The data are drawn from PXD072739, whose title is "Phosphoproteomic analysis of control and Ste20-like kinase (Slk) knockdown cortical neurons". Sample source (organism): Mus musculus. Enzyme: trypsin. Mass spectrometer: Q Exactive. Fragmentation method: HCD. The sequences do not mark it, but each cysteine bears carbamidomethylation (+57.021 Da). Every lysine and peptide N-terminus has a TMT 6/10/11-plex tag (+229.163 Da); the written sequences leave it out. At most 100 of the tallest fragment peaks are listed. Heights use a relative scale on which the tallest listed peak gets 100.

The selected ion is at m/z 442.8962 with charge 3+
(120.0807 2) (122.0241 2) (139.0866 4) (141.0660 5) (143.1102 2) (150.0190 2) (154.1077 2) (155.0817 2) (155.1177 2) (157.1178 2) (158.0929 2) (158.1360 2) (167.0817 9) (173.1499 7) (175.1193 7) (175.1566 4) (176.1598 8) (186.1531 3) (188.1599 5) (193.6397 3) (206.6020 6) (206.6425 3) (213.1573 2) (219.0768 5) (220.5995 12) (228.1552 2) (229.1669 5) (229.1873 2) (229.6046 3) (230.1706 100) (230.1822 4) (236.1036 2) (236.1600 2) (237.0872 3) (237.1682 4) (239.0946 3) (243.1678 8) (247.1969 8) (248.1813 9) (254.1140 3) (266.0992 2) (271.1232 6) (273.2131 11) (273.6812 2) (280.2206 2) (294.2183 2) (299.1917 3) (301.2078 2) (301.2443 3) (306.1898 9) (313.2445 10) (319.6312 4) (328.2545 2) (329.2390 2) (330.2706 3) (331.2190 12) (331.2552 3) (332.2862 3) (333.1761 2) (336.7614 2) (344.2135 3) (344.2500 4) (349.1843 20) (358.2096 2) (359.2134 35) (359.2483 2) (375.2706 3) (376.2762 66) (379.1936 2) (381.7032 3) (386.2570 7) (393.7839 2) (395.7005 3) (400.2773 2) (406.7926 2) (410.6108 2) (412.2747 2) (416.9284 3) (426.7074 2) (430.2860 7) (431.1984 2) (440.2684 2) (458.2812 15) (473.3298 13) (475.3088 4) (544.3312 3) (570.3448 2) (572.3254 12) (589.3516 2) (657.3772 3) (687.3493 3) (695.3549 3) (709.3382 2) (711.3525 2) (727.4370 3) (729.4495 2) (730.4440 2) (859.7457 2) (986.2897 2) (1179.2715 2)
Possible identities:
- EVNDS[+79.9663]PK 0.99
Modified residues: phosphorylation on S5
Elemental formula: C48[13C]8H94N11[15N]2O21P
Monoisotopic mass: 1325.6634 Da
Error: +2.5 ppm
Matched intensity: 46%
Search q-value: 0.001
Residues whose order the peaks leave open: none
Ions assigned: 376.2762 = y1; 473.3298 = y2; 237.1682 = y2 2+; 359.2134 = b1; 458.2812 = b2; 572.3254 = b3; 687.3493 = b4; 359.2483 = y1-NH3; 657.3772 = y4-H3PO4; 440.2684 = b2-H2O; 331.2190 = a1; 430.2860 = a2; 544.3312 = a3; 230.1706 = tag ion